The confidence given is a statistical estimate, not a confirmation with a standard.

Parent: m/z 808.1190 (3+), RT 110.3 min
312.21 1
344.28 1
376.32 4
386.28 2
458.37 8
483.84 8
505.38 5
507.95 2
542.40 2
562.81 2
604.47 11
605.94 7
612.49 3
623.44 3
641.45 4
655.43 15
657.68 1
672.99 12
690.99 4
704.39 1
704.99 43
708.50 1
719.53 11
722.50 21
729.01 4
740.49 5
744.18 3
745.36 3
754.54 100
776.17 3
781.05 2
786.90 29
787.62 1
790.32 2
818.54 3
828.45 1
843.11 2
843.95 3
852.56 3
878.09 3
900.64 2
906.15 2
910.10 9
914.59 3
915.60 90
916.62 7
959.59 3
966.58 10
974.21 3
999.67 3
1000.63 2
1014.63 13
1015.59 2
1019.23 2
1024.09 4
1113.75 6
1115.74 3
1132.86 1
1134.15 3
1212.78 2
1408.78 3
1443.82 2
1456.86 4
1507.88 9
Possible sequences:
#1 (tmt)-RPEGPAEPM(ox)VVVPVDVEK(tmt): 99%
Mods: a TMT 6/10/11-plex tag on the N-terminus, oxidation on M9 and a TMT 6/10/11-plex tag on K18 | Bond coverage: 12 of 17 | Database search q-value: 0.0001 | Source protein: Protein-tyrosine kinase 2-beta (PTK2B, Q14289) | Position in protein: 18-35 | Organism: Homo sapiens | Measured neutral mass: 2421.335 Da
Interpreted peaks:
| m/z | ion |
|---|---|
| 376.32 | y1 |
| 386.28 | b1 |
| 458.37 | y6^2 |
| 483.84 | b7^2 |
| 505.38 | y2 |
| 507.95 | y7^2 |
| 604.47 | y3 |
| 605.94 | b9^2 |
| 612.49 | b3 |
| 641.45 | a4 |
| 655.43 | b10^2 |
| 704.99 | b11^2 |
| 719.53 | y4 |
| 729.01 | y11^2 |
| 754.54 | b12^2 |
| 818.54 | y5 |
| 852.56 | b14^2 |
| 906.15 | y15^2 |
| 910.10 | b15^2 |
| 915.60 | y6 |
| 916.62 | y6 13C |
| 959.59 | b16^2 |
| 966.58 | b7 |
| 1014.63 | y7 |
| 1015.59 | y7 13C |
| 1024.09 | b17^2 |
| 1113.75 | y8 |
| 1212.78 | y9 |
| 1408.78 | b11 |
| 1456.86 | y11 |
| 1507.88 | b12 |

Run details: Species sampled: Homo sapiens. Sample details: run type: fraction series; strain: Jurkat; material: cells; health: T-cell acute lymphoblastic leukemia cell line; time: 4 hours; tmt channels: vehicle (DMSO) x3, ALV1 1 µM, ALV2 1 µM; fraction: 14. The proteins had been digested by trypsin. MS instrument: Orbitrap Fusion Lumos | fragmentation: CID. Fragment m/z values are accurate only to about 0.5.